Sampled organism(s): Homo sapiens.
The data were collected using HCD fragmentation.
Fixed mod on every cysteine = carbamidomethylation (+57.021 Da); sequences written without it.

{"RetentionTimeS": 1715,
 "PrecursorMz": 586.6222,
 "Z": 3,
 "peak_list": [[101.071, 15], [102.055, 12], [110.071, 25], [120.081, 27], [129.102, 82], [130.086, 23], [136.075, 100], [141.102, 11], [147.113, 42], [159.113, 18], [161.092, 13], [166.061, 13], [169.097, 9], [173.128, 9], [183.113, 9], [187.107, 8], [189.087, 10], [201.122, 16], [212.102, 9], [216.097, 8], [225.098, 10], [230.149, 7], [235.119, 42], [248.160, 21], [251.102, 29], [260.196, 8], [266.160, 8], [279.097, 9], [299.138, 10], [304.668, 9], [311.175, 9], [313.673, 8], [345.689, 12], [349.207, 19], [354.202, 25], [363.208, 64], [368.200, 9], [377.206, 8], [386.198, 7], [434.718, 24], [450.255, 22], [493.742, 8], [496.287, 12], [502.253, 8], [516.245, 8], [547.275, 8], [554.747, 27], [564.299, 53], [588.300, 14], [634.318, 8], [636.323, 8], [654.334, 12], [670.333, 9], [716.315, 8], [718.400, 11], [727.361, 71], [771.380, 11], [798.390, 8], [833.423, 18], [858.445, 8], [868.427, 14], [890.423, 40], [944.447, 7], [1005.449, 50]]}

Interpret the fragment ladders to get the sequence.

The precursor is at m/z 586.6222, its charge is 3+, and its neutral mass is 1756.845 Da.

Start at 19.018 (water plus a proton) and follow the y series from the C-terminus:
y1 147.113: +128.095 = K
y2 248.160: +101.047 = T
y3 349.207: +101.047 = T
y4 450.255: +101.048 = T
y5 564.299: +114.044 = N
y6 727.361: +163.062 = Y
y7 890.423: +163.062 = Y
y8 1005.449: +115.026 = D
From the last y ion up to MH+: 752.40 = an unassigned stretch

b fragments, read from the N-terminus, starting with one proton (1.007):
b2 235.119: +234.112 = a gap that fits A + Y, or F + S, or H + P (order open)
b 654.334: +419.215 = an unassigned stretch
b 868.427: +214.093 = a gap that fits D + V (order open)

b 654.334 plus y 1005.449 differs from the neutral mass plus two protons by 99.08 = V

What the steps support is {234.112}{419.215}VDYYNTTTK; they leave the rest open.

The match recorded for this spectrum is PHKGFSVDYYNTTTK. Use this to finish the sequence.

Gap 234.112 -> PH (234.112)
Gap 419.215 -> KGFS (419.217)
Peptide mass: 1756.842 Da (calculated).

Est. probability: 99%
Annotated peaks:
H immonium: 110.071
F immonium: 120.081
y1-H2O: 129.102
y1-NH3: 130.086
Y immonium: 136.075
y1: 147.113
int(SV-CO): 159.113
int(SV-H2O): 169.097
int(SV): 187.107
int(NT): 216.097
y2-H2O: 230.149
b2: 235.119
y2: 248.160
int(DY-CO): 251.102
int(HK): 266.160
int(DY): 279.097
y3: 349.207
b7-H2O^2: 368.200
b7^2: 377.206
b8^2: 434.718
y4: 450.255
b9^2: 516.245
y5-NH3: 547.275
y5: 564.299
b6-H2O: 636.323
b6: 654.334
y6: 727.361
b8: 868.427
y7: 890.423
y8: 1005.449